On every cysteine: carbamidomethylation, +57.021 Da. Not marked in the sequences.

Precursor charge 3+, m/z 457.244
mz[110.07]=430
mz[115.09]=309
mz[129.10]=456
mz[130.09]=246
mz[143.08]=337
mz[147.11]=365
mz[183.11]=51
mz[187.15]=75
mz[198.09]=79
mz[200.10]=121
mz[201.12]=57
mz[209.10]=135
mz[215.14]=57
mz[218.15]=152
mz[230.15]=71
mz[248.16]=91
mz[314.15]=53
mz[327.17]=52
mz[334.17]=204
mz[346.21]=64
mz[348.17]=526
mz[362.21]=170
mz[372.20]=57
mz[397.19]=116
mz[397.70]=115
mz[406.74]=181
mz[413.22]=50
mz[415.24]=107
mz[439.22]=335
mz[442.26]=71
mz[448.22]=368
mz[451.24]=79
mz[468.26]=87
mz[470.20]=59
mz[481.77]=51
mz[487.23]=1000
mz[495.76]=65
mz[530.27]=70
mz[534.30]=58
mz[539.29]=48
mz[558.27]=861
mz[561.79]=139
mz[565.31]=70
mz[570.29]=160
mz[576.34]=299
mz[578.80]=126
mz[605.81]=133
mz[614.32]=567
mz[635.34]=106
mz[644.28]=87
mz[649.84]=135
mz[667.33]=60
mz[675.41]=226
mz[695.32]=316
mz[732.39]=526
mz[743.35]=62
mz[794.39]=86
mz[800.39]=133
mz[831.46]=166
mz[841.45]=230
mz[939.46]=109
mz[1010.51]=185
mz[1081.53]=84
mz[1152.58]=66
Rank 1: RTNDAHVTINTK (fairly confident)
Calculated mass: 1368.7110 Da
Bond coverage: 9 of 11
Precursor neutral mass: 1368.710 Da
Marked peaks: 110.07 [immonium H], 129.10 [y1-H2O], 130.09 [y1-NH3], 147.11 [y1], 183.11 [internal VT-H2O], 187.15 [internal TI-CO], 201.12 [internal VT], 209.10 [internal AH], 215.14 [internal TI], 230.15 [y2-H2O], 248.16 [y2], 348.17 [b6^2], 362.21 [y3], 372.20 [b3], 397.70 [b7^2], 406.74 [y7^2], 439.22 [b8-H2O^2], 442.26 [y8^2], 448.22 [b8^2], 470.20 [b4-NH3], 487.23 [b4], 495.76 [b9-H2O^2], 530.27 [a5], 558.27 [b5], 561.79 [b10^2], 576.34 [y5], 667.33 [a6], 675.41 [y6], 695.32 [b6], 794.39 [b7]

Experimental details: Proteolysis: trypsin. For these measurements the instrument was Orbitrap Fusion Lumos and fragmentation was done by HCD.